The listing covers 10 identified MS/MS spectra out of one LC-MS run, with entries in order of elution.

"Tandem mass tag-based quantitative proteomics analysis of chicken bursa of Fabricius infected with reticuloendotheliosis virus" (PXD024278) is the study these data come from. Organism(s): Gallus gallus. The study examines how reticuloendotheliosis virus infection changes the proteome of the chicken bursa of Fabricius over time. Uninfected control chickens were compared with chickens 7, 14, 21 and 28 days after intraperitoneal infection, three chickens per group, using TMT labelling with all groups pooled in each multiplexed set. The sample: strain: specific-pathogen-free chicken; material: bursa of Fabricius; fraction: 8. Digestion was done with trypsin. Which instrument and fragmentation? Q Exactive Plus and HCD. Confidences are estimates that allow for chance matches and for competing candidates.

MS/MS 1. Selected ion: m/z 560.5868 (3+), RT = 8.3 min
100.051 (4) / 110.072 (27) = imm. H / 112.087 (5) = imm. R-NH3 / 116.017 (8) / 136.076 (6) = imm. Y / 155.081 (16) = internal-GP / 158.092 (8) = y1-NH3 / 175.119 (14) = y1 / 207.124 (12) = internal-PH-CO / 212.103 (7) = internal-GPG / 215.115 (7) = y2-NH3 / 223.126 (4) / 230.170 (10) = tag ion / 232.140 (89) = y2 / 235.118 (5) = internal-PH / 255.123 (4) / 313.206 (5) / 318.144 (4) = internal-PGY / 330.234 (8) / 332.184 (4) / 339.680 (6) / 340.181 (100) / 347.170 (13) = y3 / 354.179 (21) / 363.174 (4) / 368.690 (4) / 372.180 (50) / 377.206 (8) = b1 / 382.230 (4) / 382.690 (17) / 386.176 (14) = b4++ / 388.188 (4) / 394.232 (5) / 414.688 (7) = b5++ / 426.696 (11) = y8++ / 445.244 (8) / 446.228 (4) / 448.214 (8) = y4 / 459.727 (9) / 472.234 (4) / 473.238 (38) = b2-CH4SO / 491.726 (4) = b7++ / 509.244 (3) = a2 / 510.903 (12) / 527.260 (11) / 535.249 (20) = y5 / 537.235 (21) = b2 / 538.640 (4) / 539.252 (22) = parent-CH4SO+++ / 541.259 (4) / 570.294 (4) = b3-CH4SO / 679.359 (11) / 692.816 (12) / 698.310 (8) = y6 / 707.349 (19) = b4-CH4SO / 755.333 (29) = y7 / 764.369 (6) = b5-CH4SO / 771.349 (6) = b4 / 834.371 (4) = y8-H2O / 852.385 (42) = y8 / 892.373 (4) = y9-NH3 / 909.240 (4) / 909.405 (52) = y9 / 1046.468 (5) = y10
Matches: {"[TMT6plex]-M[Oxidation]C[Carbamidomethyl]PHGPGYSTDGR": "almost certain"}
Chemical formula: C66[13C]4H107N20[15N]O23S2
Calculated monoisotopic mass: 1678.7395 Da
Matched intensity: 62%
Bond coverage: 12 of 12
Species: Gallus gallus

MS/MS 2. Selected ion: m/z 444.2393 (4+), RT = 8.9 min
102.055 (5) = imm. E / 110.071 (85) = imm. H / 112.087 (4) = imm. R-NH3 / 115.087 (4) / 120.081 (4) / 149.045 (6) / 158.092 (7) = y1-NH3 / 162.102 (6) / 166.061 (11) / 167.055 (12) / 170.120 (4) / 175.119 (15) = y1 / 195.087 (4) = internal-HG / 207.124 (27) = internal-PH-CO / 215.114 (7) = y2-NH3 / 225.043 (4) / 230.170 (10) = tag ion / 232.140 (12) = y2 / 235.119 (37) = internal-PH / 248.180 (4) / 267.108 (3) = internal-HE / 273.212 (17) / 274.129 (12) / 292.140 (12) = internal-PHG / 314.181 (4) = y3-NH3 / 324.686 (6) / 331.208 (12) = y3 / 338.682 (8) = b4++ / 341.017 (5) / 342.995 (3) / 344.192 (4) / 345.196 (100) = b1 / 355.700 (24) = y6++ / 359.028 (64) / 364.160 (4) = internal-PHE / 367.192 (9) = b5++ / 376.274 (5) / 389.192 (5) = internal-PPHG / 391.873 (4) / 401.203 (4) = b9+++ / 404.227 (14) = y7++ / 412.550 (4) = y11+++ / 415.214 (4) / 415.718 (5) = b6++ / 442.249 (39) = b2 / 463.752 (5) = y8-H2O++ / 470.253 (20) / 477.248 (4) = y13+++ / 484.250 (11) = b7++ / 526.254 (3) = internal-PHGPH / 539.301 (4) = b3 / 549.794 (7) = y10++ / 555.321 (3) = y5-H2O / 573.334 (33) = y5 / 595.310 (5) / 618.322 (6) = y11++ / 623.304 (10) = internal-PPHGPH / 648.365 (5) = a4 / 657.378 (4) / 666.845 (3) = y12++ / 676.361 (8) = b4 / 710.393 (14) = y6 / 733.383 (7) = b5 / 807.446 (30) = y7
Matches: {"[TMT6plex]-DPPHGPHPHELVGR": "almost certain"}
Chemical formula: C76[13C]4H121N24[15N]O21
Calculated monoisotopic mass: 1772.9273 Da
Matched intensity: 75%
Bond coverage: 12 of 13

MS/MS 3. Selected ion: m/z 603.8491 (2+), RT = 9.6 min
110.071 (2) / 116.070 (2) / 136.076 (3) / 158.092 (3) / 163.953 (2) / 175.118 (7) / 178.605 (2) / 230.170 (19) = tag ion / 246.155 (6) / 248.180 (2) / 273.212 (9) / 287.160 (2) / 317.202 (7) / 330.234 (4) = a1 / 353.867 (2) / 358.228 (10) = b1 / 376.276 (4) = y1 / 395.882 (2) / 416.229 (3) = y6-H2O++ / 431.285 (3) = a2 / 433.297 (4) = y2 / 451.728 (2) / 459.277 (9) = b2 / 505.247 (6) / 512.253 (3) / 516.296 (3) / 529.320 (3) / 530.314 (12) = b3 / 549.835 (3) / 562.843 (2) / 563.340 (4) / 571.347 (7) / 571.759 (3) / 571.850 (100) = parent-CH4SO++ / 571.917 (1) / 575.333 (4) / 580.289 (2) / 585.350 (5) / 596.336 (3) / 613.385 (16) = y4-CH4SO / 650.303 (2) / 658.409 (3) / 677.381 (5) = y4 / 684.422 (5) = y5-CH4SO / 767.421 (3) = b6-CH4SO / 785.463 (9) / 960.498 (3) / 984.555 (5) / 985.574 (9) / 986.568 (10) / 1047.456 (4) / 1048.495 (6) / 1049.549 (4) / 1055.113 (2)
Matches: {"[TMT6plex]-QTAPM[Oxidation]GK[TMT6plex]": "highly likely"}
Chemical formula: C46[13C]8H93N11[15N]2O15S
Calculated monoisotopic mass: 1205.6844 Da
Matched intensity: 55%
Bond coverage: 5 of 6

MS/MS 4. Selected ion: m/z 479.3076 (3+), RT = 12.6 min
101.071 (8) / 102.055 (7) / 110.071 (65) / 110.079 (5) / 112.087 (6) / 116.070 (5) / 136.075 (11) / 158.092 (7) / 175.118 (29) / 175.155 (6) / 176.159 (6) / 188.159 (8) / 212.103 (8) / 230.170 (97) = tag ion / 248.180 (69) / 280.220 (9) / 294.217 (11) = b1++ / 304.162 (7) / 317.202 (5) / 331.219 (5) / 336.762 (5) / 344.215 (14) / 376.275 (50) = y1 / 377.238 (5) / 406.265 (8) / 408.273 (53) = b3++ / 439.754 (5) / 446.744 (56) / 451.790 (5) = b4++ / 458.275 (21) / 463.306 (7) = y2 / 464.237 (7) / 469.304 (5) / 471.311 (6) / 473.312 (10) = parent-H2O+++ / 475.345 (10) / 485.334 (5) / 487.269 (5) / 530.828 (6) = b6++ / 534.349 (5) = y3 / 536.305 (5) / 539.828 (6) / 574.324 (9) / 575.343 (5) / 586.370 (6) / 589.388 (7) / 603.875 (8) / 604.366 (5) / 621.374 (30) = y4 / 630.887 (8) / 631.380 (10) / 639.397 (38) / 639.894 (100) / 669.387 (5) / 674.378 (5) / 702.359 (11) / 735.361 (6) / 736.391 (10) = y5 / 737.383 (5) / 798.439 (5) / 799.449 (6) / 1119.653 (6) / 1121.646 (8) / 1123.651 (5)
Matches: {"[TMT6plex]-K[TMT6plex]LDSASK[TMT6plex]": "almost certain"}
Chemical formula: C55[13C]12H117N12[15N]3O18
Calculated monoisotopic mass: 1434.9015 Da
Matched intensity: 29%
Bond coverage: 6 of 6
Species: Gallus gallus

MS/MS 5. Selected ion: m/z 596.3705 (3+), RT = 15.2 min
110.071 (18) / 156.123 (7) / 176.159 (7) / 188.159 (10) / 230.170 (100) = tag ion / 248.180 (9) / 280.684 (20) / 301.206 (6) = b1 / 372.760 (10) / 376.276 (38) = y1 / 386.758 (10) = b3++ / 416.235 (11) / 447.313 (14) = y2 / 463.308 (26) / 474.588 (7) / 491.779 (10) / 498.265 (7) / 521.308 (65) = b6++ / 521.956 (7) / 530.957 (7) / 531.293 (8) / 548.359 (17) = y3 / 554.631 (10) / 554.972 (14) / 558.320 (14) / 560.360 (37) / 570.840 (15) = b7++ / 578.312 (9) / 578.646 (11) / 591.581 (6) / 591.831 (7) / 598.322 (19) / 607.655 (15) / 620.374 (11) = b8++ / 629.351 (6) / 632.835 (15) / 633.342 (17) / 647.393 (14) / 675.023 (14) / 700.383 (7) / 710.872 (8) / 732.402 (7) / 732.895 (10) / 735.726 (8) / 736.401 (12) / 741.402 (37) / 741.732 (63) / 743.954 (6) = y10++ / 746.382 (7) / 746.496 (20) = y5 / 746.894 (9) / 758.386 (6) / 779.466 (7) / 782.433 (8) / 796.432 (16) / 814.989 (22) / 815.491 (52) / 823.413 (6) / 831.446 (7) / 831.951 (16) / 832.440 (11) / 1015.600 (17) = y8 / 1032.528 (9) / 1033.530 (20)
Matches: {"[TMT6plex]-ANK[TMT6plex]PGDVVTAK[TMT6plex]": "almost certain"}
Chemical formula: C71[13C]12H142N17[15N]3O22
Calculated monoisotopic mass: 1786.0921 Da
Matched intensity: 31%
Bond coverage: 7 of 10
Species: Gallus gallus

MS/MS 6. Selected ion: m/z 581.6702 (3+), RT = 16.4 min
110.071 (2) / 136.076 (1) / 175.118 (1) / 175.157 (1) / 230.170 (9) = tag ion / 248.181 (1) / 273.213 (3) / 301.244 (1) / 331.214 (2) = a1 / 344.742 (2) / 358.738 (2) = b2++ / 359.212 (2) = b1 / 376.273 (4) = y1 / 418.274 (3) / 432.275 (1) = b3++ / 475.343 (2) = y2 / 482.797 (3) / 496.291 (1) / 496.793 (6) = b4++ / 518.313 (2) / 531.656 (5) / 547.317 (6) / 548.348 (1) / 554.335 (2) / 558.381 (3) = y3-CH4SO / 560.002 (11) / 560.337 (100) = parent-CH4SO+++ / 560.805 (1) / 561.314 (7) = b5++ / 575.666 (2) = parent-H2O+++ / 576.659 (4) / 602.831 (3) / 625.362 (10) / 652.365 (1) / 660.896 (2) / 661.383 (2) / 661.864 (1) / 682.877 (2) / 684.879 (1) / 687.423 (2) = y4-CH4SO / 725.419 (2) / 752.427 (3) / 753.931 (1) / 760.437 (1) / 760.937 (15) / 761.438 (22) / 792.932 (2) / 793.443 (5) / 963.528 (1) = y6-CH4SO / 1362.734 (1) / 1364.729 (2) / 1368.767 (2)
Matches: {"[TMT6plex]-EK[TMT6plex]FEEM[Oxidation]VK[TMT6plex]": "highly likely"}
Chemical formula: C70[13C]12H134N13[15N]3O22S
Calculated monoisotopic mass: 1741.9893 Da
Matched intensity: 53%
Bond coverage: 7 of 7
Species: Gallus gallus

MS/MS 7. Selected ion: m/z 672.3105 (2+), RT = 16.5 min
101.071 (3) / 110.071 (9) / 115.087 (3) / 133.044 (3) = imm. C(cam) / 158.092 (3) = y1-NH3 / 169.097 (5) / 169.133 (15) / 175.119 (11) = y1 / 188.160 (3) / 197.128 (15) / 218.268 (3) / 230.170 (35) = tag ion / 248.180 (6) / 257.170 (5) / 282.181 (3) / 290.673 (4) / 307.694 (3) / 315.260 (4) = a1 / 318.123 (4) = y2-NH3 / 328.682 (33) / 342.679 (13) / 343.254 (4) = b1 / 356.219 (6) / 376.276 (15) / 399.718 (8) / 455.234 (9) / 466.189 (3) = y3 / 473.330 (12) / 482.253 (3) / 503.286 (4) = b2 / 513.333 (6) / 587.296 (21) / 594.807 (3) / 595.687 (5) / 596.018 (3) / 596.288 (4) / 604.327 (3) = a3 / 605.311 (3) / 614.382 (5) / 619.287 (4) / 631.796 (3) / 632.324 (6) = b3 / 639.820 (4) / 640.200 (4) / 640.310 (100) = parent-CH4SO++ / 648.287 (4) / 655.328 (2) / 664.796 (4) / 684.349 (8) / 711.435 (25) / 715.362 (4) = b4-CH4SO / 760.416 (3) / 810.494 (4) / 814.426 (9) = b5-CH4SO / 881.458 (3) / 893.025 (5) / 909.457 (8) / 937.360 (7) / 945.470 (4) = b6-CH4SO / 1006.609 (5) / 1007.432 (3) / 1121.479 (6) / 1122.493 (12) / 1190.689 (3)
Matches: {"[TMT6plex]-IC[Carbamidomethyl]EM[Oxidation]VMC[Carbamidomethyl]R": "highly likely"}
Chemical formula: C50[13C]4H95N14[15N]O16S4
Calculated monoisotopic mass: 1342.6069 Da
Matched intensity: 36%
Bond coverage: 5 of 7
Species: Gallus gallus

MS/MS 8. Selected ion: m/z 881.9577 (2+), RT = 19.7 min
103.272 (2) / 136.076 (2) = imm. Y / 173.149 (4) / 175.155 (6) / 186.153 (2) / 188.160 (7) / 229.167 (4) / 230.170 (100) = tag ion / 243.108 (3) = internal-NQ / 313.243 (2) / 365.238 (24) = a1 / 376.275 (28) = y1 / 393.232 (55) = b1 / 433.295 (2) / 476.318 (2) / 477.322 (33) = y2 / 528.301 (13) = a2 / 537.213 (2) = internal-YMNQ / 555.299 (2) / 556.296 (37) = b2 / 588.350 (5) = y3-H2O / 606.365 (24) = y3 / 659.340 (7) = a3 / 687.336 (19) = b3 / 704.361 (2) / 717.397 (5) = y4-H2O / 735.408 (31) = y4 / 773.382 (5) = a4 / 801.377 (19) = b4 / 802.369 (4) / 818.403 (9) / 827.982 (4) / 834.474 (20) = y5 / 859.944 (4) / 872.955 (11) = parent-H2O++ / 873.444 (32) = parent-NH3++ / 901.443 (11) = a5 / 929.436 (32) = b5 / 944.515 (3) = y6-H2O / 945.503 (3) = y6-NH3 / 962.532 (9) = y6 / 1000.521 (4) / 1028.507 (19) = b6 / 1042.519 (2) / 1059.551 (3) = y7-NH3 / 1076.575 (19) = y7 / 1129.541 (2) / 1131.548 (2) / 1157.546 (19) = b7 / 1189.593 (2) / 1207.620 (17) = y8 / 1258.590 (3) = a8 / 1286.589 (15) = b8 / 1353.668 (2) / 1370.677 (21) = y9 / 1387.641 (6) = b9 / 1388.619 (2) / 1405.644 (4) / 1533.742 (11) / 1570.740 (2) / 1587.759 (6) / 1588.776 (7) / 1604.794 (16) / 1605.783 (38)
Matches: {"[TMT6plex]-YYMNQVEETK[TMT6plex]": "almost certain"}
Chemical formula: C73[13C]8H125N15[15N]2O24S
Calculated monoisotopic mass: 1761.9013 Da
Matched intensity: 81%
Bond coverage: 9 of 9
Species: Gallus gallus

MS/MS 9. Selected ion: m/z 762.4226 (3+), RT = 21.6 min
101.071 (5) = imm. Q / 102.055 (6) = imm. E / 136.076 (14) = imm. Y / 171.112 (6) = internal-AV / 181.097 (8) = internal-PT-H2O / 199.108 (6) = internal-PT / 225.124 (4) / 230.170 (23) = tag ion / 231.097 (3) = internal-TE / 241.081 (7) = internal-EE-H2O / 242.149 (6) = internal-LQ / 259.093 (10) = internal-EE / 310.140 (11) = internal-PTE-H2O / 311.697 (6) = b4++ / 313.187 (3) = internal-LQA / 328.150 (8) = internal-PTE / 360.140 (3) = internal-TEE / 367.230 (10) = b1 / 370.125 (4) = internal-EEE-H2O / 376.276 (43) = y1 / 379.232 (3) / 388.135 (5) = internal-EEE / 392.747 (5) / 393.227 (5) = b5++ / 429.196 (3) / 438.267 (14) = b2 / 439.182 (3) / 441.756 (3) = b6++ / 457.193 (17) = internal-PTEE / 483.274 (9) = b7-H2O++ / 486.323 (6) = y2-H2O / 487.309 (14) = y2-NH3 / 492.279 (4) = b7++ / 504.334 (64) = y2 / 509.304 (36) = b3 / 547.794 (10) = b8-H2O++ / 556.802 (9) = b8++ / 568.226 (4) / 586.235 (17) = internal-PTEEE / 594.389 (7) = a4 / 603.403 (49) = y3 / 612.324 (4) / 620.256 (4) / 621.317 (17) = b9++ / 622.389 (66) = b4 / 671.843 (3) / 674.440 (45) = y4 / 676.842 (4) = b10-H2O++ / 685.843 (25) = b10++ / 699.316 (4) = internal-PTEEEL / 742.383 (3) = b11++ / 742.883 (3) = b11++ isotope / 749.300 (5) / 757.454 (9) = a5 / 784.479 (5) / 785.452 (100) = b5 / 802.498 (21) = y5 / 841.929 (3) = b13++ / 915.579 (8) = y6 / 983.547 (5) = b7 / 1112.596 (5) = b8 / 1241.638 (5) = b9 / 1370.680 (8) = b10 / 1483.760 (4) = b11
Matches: {"[TMT6plex]-HAAIYPTEEELQAVQK[TMT6plex]": "almost certain"}
Chemical formula: C97[13C]8H167N23[15N]2O31
Calculated monoisotopic mass: 2284.2469 Da
Matched intensity: 95%
Bond coverage: 15 of 15
Species: Gallus gallus

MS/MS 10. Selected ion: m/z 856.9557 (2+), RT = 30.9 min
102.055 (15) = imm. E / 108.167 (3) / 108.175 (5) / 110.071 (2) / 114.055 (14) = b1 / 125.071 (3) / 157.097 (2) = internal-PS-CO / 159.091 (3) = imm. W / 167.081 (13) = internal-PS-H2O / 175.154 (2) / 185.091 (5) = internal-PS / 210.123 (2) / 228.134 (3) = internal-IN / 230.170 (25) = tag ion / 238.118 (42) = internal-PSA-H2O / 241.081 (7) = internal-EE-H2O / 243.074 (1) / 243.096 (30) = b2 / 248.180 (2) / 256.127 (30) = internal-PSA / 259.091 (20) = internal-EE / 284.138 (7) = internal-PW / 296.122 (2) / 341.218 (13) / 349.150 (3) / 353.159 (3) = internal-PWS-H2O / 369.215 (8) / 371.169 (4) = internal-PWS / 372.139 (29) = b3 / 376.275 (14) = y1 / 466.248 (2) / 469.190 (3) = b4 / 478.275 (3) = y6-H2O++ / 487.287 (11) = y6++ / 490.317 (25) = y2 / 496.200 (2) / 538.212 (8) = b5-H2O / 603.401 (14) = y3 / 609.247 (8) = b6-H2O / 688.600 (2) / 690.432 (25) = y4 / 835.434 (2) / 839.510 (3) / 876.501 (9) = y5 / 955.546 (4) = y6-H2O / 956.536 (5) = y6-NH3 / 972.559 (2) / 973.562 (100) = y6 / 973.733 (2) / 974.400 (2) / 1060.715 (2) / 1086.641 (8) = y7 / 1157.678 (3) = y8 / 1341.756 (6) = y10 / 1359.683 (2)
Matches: {"[Acetyl]-AEEPSALPWSINK[TMT6plex]": "almost certain"}
Chemical formula: C75[13C]4H122N17[15N]O24
Calculated monoisotopic mass: 1711.8984 Da
Matched intensity: 88%
Bond coverage: 12 of 12
Species: Gallus gallus